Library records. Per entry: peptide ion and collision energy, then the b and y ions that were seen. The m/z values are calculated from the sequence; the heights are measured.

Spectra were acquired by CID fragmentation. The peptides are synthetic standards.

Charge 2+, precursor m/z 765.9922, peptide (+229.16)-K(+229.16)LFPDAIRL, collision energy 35
{288.20, 1} = y_2
{401.29, 1} = y_3
{472.32, 79} = y_4
{530.33, 26} = b_5^2+
{565.85, 14} = b_6^2+
{587.43, 18} = b_1
{622.39, 7} = b_7^2+
{684.40, 10} = y_6
{700.51, 36} = b_2
{831.47, 9} = y_7
{847.58, 17} = b_3
{944.56, 13} = y_8
{1059.66, 100} = b_5
{1130.70, 4} = b_6
{1243.78, 5} = b_7

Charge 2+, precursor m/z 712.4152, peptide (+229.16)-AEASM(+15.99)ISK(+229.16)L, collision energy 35
{301.21, 33} = b_1
{430.25, 79} = b_2
{462.28, 1} = y_6^2+
{489.36, 29} = y_2
{501.29, 44} = b_3
{576.39, 73} = y_3
{588.32, 35} = b_4
{646.87, 100} = b_8^2+
{689.48, 52} = y_4
{735.35, 20} = b_5
{836.51, 12} = y_5
{848.44, 31} = b_6
{923.54, 29} = y_6
{935.47, 12} = b_7
{994.58, 45} = y_7
{1123.62, 22} = y_8

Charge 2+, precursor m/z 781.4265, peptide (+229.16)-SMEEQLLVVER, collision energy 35
{304.16, 6} = y_2
{317.20, 39} = b_1
{403.23, 33} = y_3
{448.24, 19} = b_2
{502.30, 19} = y_4
{557.81, 3} = y_9^2+
{577.29, 89} = b_3
{615.38, 31} = y_5
{706.33, 72} = b_4
{728.47, 31} = y_6
{834.39, 75} = b_5
{856.53, 67} = y_7
{947.47, 81} = b_6
{985.57, 100} = y_8
{1060.55, 100} = b_7
{1114.61, 28} = y_9
{1159.62, 97} = b_8
{1245.65, 44} = y_10
{1258.69, 31} = b_9
{1387.73, 92} = b_10

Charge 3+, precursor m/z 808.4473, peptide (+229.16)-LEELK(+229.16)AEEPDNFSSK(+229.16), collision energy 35
{343.25, 4} = b_1
{376.28, 7} = y_1
{463.31, 8} = y_2
{472.30, 8} = b_2
{512.27, 4} = y_7^2+
{536.34, 23} = b_5^2+
{550.34, 15} = y_3
{571.86, 13} = b_6^2+
{601.34, 10} = b_3
{636.38, 38} = b_7^2+
{697.41, 8} = y_4
{700.91, 100} = b_8^2+
{714.42, 5} = b_4
{749.43, 6} = b_9^2+
{811.45, 5} = y_5
{855.46, 5} = y_11^2+
{863.97, 9} = b_11^2+
{912.00, 8} = y_12^2+
{926.48, 2} = y_6
{937.50, 10} = b_12^2+
{976.52, 9} = y_13^2+
{981.02, 1} = b_13^2+
{1023.53, 51} = y_7
{1024.53, 20} = b_14^2+
{1041.04, 15} = y_14^2+
{1071.68, 6} = b_5
{1142.72, 3} = b_6
{1152.57, 10} = y_8
{1271.76, 4} = b_7
{1281.62, 4} = y_9
{1352.65, 5} = y_10
{1400.80, 6} = b_8
{1612.88, 1} = b_10

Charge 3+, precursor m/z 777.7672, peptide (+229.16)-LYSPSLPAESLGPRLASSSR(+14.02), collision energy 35
{343.25, 21} = b_1
{444.26, 2} = y_8^2+
{450.23, 2} = y_4
{472.77, 3} = y_9^2+
{506.32, 22} = b_2
{521.27, 5} = y_5
{529.31, 2} = y_10^2+
{572.83, 37} = y_11^2+
{593.35, 24} = b_3
{634.35, 8} = y_6
{637.35, 2} = y_12^2+
{672.87, 2} = y_13^2+
{690.40, 1} = b_4
{721.39, 8} = y_14^2+
{821.45, 6} = y_16^2+
{849.47, 4} = b_14^2+
{869.98, 84} = y_17^2+
{890.52, 32} = b_6
{906.02, 5} = b_15^2+
{913.49, 52} = y_18^2+
{941.54, 4} = b_16^2+
{944.53, 2} = y_9
{985.05, 2} = b_17^2+
{987.57, 2} = b_7
{995.02, 100} = y_19^2+
{1028.57, 6} = b_18^2+
{1057.61, 3} = y_10
{1058.61, 13} = b_8
{1072.08, 11} = b_19^2+
{1144.64, 2} = y_11
{1187.65, 13} = b_9
{1274.68, 2} = b_10
{1387.77, 2} = b_11

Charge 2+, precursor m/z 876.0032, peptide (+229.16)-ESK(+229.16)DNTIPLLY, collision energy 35
{295.17, 4} = y_2
{359.21, 1} = b_1
{505.30, 23} = y_4
{516.79, 3} = b_5^2+
{567.31, 20} = b_6^2+
{618.39, 2} = y_5
{623.86, 79} = b_7^2+
{653.38, 2} = y_9^2+
{672.38, 13} = b_8^2+
{719.43, 3} = y_6
{728.92, 60} = b_9^2+
{785.47, 100} = b_10^2+
{803.50, 1} = b_3
{833.48, 3} = y_7
{918.53, 13} = b_4
{1032.57, 2} = b_5
{1133.62, 6} = b_6
{1246.70, 64} = b_7
{1392.79, 1} = y_10

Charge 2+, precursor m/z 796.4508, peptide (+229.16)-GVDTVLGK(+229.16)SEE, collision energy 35
{287.19, 5} = b_1
{386.26, 12} = b_2
{446.25, 1} = y_6^2+
{501.29, 93} = b_3
{546.31, 2} = y_8^2+
{602.33, 24} = b_4
{603.82, 5} = y_9^2+
{614.89, 45} = b_8^2+
{658.40, 26} = b_9^2+
{701.40, 31} = b_5
{721.39, 10} = y_4
{722.92, 100} = b_10^2+
{778.41, 71} = y_5
{814.49, 18} = b_6
{871.51, 7} = b_7
{891.50, 33} = y_6
{990.57, 12} = y_7
{1091.61, 95} = y_8
{1206.64, 14} = y_9
{1305.71, 3} = y_10

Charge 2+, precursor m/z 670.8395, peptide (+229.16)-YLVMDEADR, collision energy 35
{290.15, 1} = y_2
{361.18, 14} = y_3
{393.23, 19} = b_1
{490.23, 74} = y_4
{506.32, 21} = b_2
{605.39, 32} = b_3
{736.43, 25} = b_4
{835.36, 17} = y_7
{851.45, 100} = b_5
{948.45, 24} = y_8
{980.50, 27} = b_6
{1051.53, 9} = b_7
{1166.56, 53} = b_8